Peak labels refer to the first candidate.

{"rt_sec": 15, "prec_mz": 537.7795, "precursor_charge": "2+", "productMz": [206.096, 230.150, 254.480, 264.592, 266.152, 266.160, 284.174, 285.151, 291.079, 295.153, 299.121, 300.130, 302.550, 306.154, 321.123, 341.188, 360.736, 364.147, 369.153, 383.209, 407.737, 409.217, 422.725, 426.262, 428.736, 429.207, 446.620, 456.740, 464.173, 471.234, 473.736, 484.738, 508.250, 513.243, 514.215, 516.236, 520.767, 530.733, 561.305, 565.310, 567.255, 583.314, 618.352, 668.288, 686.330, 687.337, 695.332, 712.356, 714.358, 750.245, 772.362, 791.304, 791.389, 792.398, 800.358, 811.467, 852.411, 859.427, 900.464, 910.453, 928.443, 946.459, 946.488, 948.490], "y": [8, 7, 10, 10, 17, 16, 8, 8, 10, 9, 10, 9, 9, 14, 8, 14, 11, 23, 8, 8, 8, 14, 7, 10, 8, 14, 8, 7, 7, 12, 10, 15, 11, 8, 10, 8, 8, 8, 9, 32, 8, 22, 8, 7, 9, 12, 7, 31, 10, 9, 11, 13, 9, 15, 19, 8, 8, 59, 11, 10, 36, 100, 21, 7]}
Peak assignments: {"y2+": 284.17, "y3+": 341.19, "y5+": 583.31, "y6+": 712.36, "y7+": 859.43, "y8+": 946.46, "y8++": 473.74, "b7+": 791.39, "b8+": 928.44, "y2-H2O+": 266.16, "y5-H2O+": 565.31, "y6-NH3+": 695.33, "b8-H2O+": 910.45, "int. SFE": 364.15}
Possible peptides: {"KSFEIEGHK": 0.99}
Modifications: none
Formula: C48H75N13O15
Calculated mass: 1073.5506 Da
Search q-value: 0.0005

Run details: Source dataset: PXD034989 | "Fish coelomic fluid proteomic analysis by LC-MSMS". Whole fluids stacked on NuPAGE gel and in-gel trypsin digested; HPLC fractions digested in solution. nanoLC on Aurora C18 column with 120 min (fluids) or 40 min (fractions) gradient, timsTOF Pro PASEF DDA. The peptides come from proteins digested with trypsin. Spectrometer: timsTOF Pro.